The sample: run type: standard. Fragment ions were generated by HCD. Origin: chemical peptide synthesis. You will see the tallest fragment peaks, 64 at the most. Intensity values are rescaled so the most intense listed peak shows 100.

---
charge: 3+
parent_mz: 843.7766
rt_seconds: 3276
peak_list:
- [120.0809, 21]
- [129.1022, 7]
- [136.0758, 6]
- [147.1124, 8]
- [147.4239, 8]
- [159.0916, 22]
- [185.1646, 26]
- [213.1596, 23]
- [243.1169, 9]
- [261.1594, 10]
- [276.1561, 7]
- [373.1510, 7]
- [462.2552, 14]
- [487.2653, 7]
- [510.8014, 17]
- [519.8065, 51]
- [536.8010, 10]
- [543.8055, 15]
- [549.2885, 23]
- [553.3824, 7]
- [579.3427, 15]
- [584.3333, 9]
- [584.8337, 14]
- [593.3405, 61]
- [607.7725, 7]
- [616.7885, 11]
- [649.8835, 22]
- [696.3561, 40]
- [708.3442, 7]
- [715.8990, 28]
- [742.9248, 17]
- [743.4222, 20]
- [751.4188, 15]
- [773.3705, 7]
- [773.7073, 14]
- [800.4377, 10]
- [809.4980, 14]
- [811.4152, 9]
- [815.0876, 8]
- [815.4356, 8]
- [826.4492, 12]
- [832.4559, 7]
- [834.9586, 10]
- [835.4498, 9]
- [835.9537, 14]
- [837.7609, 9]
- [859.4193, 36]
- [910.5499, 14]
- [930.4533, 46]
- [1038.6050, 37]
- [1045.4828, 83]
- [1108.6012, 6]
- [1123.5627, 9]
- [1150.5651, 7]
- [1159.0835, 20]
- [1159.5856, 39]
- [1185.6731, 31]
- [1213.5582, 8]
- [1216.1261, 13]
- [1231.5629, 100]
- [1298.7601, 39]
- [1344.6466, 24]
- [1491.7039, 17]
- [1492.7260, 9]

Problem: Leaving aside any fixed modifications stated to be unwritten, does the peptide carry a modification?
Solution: No modification to report.

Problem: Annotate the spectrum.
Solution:
* 147.1124 = y(1) +K
* 276.1561 = y(2) +E
* 462.2552 = y(4) +SV
* 549.2885 = y(5) +S
* 696.3561 = y(6) +F
* 859.4193 = y(7) +Y
* 930.4533 = y(8) +A
* 1045.4828 = y(9) +D
* 1231.5629 = y(10) +W
* 1344.6466 = y(11) +L
* 1491.7039 = y(12) +F
* 1123.5627 = y(18)²⁺
* 1159.0835 = y(19)²⁺ +A
* 213.1596 = b(2) +VL
* 553.3824 = b(5) +ALR
* 809.4980 = b(7) +QQ
* 910.5499 = b(8) +T
* 1038.6050 = b(9) +Q
* 519.8065 = b(9)²⁺
* 1185.6731 = b(10) +F
* 593.3405 = b(10)²⁺
* 1298.7601 = b(11) +L
* 649.8835 = b(11)²⁺
* 742.9248 = b(12)²⁺ +W
* 800.4377 = b(13)²⁺ +D
* 835.9537 = b(14)²⁺ +A
* 129.1022 = y(1)-H2O
* 1213.5582 = y(10)-H2O
* 607.7725 = y(10)-NH3²⁺
* 1150.5651 = y(19)-NH3²⁺
* 510.8014 = b(9)-H2O²⁺
* 584.3333 = b(10)-H2O²⁺
* 185.1646 = a(2)
* 261.1594 = FL internal
* 373.1510 = WDA internal
* 120.0809 = imm F
* 136.0758 = imm Y
* 159.0916 = imm W
* 743.4222 = b(12)²⁺+i
* 1159.5856 = y(19)²⁺+i

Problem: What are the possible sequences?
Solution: VLALRQQTQFLWDAYFSSVEK
Reliability: 0.99

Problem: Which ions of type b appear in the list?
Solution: b2, b5, b7, b8, b9, b10, b11, b12, b13 and b14.

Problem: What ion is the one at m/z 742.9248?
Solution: m/z 742.9248: b(12)²⁺, the first 12 residues (VLALRQQTQFLW), charge 2+.

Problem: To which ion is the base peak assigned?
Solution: That peak, m/z 1231.5629, is y(10): the last 10 residues (WDAYFSSVEK), charge 1+.